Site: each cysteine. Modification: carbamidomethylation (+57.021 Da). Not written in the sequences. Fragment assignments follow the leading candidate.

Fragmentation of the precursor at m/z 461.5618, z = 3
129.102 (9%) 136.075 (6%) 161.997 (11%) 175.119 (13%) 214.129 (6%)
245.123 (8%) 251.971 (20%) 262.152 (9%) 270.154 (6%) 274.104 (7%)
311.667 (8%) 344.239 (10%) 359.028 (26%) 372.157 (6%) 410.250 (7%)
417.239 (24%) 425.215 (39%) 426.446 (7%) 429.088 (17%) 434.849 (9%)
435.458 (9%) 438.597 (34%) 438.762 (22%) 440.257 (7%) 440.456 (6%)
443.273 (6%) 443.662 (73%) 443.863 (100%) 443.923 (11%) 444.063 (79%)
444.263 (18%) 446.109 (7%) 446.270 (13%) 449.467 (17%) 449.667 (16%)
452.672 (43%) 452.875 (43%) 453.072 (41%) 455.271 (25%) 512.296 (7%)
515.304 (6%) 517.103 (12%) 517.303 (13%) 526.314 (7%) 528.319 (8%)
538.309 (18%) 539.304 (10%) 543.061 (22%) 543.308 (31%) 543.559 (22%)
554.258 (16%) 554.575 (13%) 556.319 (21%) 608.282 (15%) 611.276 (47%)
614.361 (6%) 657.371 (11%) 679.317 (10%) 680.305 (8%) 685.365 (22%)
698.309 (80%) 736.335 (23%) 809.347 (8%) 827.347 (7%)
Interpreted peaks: 136.08: Y immonium, 175.12: y_1, 214.13: b_2, 245.12: y_2-NH3, 262.15: y_2, 270.15: b_5-NH3^2+, 274.10: ESG internal, 425.22: y_3, 455.27: b_4, 538.31: b_5-H2O, 554.26: y_4, 556.32: b_5, 611.28: y_5, 657.37: a_6, 680.31: y_6-H2O, 685.37: b_6, 698.31: y_6, 809.35: y_7-H2O, 827.35: y_7
Assignment: GRLQTESGEYSR, 0.99
PTMs: none
Backbone bonds with an ion: 9 of 11
Taxon: Mus musculus
Order not fixed by the main ion series: G1-R2, L3-Q4

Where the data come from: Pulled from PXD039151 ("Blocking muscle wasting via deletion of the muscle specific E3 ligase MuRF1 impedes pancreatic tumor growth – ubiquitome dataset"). The sample was obtained from Mus musculus. Experimental condition: material: tibialis anterior muscle (pooled); extract: diGly (K-ε-GG) ubiquitin remnant peptide enrichment. Digestion protease: trypsin. Recorded with HCD fragmentation (instrument: Orbitrap Fusion Lumos).